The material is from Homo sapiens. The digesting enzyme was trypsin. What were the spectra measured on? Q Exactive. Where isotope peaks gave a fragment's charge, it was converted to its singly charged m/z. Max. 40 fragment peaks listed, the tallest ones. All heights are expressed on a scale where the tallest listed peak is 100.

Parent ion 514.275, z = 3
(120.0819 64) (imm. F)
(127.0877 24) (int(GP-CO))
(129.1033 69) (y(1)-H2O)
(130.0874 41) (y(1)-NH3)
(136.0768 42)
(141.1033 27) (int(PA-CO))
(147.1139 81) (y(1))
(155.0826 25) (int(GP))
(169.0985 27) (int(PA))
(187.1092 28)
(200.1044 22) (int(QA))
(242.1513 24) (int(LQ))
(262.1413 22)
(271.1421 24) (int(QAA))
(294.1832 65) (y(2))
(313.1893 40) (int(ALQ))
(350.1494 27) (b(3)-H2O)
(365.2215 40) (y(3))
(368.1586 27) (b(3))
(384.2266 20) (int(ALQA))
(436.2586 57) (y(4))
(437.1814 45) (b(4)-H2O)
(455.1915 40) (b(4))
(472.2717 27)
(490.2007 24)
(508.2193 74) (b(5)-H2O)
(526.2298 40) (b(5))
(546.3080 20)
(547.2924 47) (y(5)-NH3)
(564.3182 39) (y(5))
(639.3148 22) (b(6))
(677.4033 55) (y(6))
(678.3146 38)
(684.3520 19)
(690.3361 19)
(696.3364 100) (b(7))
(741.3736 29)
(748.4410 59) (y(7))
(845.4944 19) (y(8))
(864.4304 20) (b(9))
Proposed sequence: ETHSALGPALQAAFK (prob. 99%)
PTMs: none
Molecular formula: C69H109N19O21
Matched intensity: 83%
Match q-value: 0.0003
Protein match: Protein transport protein Sec24B (SEC24B, O95487)
Residues: 785-799
Taxon: Homo sapiens
Neutral mass: 1539.803 Da